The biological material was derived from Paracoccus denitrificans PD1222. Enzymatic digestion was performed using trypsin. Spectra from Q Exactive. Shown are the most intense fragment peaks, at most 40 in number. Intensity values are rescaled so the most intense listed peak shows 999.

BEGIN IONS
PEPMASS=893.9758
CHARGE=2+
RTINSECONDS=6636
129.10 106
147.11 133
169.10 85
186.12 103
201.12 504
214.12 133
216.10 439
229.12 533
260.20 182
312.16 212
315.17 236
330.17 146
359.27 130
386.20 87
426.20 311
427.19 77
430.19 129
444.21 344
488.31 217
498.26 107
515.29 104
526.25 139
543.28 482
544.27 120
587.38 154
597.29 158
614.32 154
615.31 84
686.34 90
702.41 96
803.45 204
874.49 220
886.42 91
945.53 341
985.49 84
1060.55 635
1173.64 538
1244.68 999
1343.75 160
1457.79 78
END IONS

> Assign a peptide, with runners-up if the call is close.
1) DITNVALDAATDVEVLK: very high

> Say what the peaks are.
y12 at 1244.68 | y10 at 1060.55 | y11 at 1173.64 | b2 at 229.12 | a2 at 201.12 | b5 at 543.28 | int(TN) at 216.10 | b4 at 444.21 | y9 at 945.53 | b4-H2O at 426.20 | int(TNV) at 315.17 | y8 at 874.49 | y4 at 488.31 | b3-H2O at 312.16 | y7 at 803.45 | y2 at 260.20 | y13 at 1343.75 | b6-NH3 at 597.29 | y5 at 587.38 | b6 at 614.32 | b3 at 330.17 | b5-NH3 at 526.25 | y1 at 147.11 | int(NV) at 214.12 | y3 at 359.27 | y1-H2O at 129.10 | int(NV-CO) at 186.12 | y6 at 702.41 | int(TNVA) at 386.20 | y14 at 1457.79 | b4-NH3 at 427.19

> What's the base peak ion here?
You are looking at y12 at m/z 1244.68, which corresponds to the last 12 residues (ALDAATDVEVLK), charge 1+.

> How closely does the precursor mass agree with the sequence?
m/z calculated: 893.9753. Resulting error: +0.6 ppm.

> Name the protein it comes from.
Elongation factor Ts (tsf, A1B8E8), residues 94 to 110.